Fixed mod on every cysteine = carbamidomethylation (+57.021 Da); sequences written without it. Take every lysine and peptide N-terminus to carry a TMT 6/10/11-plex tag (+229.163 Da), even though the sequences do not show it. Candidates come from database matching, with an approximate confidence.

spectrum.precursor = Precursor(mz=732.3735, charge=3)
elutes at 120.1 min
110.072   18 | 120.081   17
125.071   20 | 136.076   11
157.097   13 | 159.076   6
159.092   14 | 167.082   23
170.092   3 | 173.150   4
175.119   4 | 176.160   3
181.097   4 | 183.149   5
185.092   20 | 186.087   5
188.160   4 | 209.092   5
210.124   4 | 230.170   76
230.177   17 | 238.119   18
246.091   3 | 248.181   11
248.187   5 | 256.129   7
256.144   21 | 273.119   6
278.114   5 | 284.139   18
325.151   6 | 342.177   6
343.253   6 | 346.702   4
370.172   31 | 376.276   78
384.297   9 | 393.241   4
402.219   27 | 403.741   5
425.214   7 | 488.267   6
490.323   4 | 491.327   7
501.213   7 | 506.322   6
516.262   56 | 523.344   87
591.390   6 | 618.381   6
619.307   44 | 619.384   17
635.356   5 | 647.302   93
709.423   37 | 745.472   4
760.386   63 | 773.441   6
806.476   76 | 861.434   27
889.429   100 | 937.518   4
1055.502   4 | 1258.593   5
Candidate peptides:
  GDNMLEPSANMPWFK [very high, 99%]
Calculated mass: 2194.0957 Da
Precursor error: +1.4 ppm
Cleavages seen: 10 of 14
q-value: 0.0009
Observed mass: 2194.099 Da
Peak labels: y1 at 376.276 | y2 at 523.344 | y3 at 709.423 | y4 at 806.476 | y4²⁺ at 403.741 | y5 at 937.518 | b2 at 402.219 | b3 at 516.262 | b4 at 647.302 | b5 at 760.386 | b6 at 889.429 | b10 at 1258.593 | y2-NH3 at 506.322 | y3-NH3²⁺ at 346.702 | b8-H2O at 1055.502 | a3 at 488.267 | a4 at 619.307 | a6 at 861.434 | int. PS-CO at 157.097 | int. SA at 159.076 | int. PS-H2O at 167.082 | int. PS at 185.092 | int. AN at 186.087 | int. PSA-H2O at 238.119 | int. NM at 246.091 | int. PSA at 256.129 | int. PW-CO at 256.144 | int. SAN at 273.119 | int. PW at 284.139 | int. PSAN at 370.172 | int. PSANM at 501.213 | imm(F) at 120.081 | imm(W) at 159.092 | whole tag at 230.170

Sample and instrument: Biological source: Homo sapiens. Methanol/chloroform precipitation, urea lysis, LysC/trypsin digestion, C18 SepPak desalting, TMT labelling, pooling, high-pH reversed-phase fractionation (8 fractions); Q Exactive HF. Recorded for this sample: run type: fraction series; material: cells; fraction: 6. Digestion protease: trypsin. Instrument: Q Exactive HF; fragmentation: HCD.